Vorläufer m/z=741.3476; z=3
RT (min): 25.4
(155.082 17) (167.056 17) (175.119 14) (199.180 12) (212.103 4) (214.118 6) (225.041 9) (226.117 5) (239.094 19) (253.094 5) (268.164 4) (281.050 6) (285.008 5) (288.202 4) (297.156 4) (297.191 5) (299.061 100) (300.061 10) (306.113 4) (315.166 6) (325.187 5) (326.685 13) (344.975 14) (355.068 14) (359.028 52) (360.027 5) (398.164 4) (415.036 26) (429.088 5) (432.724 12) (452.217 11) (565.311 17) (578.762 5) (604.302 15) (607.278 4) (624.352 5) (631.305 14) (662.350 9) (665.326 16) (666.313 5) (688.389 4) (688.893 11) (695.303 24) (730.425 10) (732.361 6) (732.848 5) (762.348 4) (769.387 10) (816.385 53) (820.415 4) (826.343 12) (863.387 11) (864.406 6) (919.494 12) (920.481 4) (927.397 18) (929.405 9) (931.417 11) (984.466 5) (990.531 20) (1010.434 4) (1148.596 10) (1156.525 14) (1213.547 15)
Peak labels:
y4	452.217
y6	695.303
y7	826.343
y8	927.397
b2	214.118
b3	315.166
b5	565.311
b6	662.350
b8	820.415
b9	919.494
b10	990.531
b12	1148.596
y6-CH4SO	631.305
y7-CH4SO	762.348
y8-CH4SO	863.387
y9-CH4SO	1010.434
b3-H2O	297.156
Proposed sequence: VNTIHPTGVATGM(ox)TMNESM(ox)AK
Estimated confidence: 0.99
Chemical formula: C90H152N26O33S3
Matched intensity: 24%
From protein: Dehydrogenase (FRAAL0356, Q0RTR6)
Location: 224-244
Measured neutral mass: 2221.021 Da
Order taken from the database: V1-N2, I4-H5, T7-G8, T11-G12, N16-E17, S18-K21

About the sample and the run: The sample was obtained from Frankia alni ACN14a. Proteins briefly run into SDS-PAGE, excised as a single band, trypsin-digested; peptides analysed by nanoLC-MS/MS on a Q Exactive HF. Recorded for this sample: strain: ACN14a. Protease for the digest: trypsin.